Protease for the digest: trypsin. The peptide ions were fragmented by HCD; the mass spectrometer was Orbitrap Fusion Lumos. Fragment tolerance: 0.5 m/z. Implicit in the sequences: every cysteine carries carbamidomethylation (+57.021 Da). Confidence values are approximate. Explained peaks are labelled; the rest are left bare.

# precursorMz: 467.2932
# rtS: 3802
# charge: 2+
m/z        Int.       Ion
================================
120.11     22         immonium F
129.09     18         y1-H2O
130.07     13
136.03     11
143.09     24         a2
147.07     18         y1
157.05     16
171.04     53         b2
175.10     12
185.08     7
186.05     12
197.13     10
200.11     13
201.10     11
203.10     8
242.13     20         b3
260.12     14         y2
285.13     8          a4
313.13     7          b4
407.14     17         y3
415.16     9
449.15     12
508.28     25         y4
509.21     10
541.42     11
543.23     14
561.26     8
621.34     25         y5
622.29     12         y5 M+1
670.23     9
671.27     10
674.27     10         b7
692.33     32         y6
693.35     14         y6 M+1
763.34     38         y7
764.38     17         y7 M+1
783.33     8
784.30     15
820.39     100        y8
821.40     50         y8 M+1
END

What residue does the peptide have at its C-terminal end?
K, that is, lysine.

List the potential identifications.
LGAALTFLK (high, 99%)

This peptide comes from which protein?
Stress-induced-phosphoprotein 1 (A0A913XTA7), residues 80 to 88.

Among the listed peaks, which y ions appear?
y1, y2, y3, y4, y5, y6, y7 and y8.